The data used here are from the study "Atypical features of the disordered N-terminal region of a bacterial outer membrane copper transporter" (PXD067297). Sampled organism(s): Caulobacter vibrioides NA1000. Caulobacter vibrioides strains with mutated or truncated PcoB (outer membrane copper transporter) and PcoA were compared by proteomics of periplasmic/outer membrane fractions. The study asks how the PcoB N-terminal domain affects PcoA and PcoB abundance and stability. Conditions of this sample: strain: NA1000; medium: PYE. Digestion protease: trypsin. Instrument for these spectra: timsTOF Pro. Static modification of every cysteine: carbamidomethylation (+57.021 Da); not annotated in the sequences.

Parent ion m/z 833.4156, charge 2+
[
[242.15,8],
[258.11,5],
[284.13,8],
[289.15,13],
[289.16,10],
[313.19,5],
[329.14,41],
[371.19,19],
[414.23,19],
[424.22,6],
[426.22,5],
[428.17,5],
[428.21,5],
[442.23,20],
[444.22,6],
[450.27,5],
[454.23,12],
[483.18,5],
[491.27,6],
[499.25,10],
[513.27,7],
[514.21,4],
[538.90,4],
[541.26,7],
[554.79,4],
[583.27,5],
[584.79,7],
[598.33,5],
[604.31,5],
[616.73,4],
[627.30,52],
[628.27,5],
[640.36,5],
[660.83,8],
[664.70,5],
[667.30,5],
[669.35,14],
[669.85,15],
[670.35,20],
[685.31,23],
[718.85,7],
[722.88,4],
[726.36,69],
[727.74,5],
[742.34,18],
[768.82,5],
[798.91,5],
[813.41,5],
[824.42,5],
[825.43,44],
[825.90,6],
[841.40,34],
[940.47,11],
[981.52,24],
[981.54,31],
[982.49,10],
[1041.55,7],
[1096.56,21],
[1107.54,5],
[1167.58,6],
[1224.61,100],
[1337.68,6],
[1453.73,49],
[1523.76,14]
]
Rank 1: AAADIGADGVVVSNHGGR
Estimated confidence: 99%
Molecular formula: C68H112N24O25; Calculated monoisotopic mass: 1664.8230 Da; Error: -3.8 ppm; Intensity explained: 71%; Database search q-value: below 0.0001; Protein match: L-lactate dehydrogenase (lldD, B8H3Q5); Position in protein: 261-278; Organism: Caulobacter vibrioides
Interpreted peaks: y13 = 1224.61 | y7 = 726.36 | y6 = 627.30 | y8 = 825.43 | b4 = 329.14 | b10 = 841.40 | y10 = 981.52 | b8 = 685.31 | y11 = 1096.56 | y14++ M+2 = 670.35 | b5 = 442.23 | internal AADI = 371.19 | a5 = 414.23 | b9 = 742.34 | y14++ M+1 = 669.85 | y16 = 1523.76 | y14++ = 669.35 | b11 = 940.47 | y3 = 289.16 | b6 = 499.25 | y14-NH3++ = 660.83 | internal IGA = 242.15 | y12 = 1167.58 | b5-H2O = 424.22 | y14 = 1337.68 | y10++ = 491.27 | precursor-H2O++ = 824.42 | a10 = 813.41 | b8-H2O = 667.30 | y4 = 426.22 | internal AAD = 258.11